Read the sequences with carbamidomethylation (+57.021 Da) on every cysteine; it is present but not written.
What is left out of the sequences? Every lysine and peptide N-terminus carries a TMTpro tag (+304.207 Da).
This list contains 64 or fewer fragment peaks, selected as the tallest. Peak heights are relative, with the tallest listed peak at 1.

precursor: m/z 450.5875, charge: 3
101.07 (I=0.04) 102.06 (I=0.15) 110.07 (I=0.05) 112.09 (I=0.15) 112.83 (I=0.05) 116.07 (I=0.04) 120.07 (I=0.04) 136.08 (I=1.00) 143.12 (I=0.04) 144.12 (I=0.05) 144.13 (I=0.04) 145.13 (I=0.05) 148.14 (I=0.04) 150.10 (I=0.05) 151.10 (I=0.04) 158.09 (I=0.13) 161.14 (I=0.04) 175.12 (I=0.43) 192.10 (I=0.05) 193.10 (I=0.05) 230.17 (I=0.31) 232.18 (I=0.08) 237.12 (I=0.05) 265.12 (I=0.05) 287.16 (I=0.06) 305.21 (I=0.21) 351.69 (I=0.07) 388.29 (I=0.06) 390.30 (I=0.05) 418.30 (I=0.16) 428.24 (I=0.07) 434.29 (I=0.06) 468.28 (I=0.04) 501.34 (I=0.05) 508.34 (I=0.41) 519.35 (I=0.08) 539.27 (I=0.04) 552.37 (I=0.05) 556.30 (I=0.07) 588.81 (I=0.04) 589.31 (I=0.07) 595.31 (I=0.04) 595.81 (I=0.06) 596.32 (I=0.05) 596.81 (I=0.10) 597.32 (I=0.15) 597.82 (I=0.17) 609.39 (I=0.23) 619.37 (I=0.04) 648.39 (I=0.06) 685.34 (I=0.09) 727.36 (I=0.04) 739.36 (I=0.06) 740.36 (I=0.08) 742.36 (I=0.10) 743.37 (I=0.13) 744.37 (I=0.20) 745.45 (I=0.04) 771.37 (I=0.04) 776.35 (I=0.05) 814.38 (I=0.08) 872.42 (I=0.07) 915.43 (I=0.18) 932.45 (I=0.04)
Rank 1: LTEEQNRR (high)
Modifications: only the fixed ones
Formula: C49[13C]7H97N17[15N]2O19
Precursor error: +1.7 ppm
Cleavages seen: 5 of 7
Measured neutral mass: 1348.741 Da
Stretches of unproven order: Q5-R7
Labelled peaks:
175.12 y_1
305.21 cleaved tag
915.43 y_7-NH3
418.30 b_1
112.09 immonium R-NH3
102.06 immonium E
158.09 y_1-NH3
685.34 y_5-NH3
814.38 y_6-NH3
519.35 b_2
556.30 y_4-NH3
351.69 y_5^2
428.24 y_3-NH3
648.39 b_3
287.16 y_4^2
390.30 a_1
501.34 b_2-H2O
101.07 immonium Q
932.45 y_7

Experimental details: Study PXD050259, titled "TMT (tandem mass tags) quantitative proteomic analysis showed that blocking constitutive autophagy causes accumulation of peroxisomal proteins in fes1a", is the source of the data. Sample origin: Arabidopsis thaliana. The study asks how autophagy contributes to acquired thermotolerance in Arabidopsis lacking the HSP70 co-chaperone FES1a. atg7 and atg7 fes1a seedlings were heat-acclimated, exposed to lethal heat stress and allowed to recover for 24 h, with unstressed seedlings as controls, in three biological replicates. Proteomes were compared by TMT quantitative proteomics. Proteins were proteolysed with trypsin. MS instrument: Q Exactive HF | fragmentation: HCD.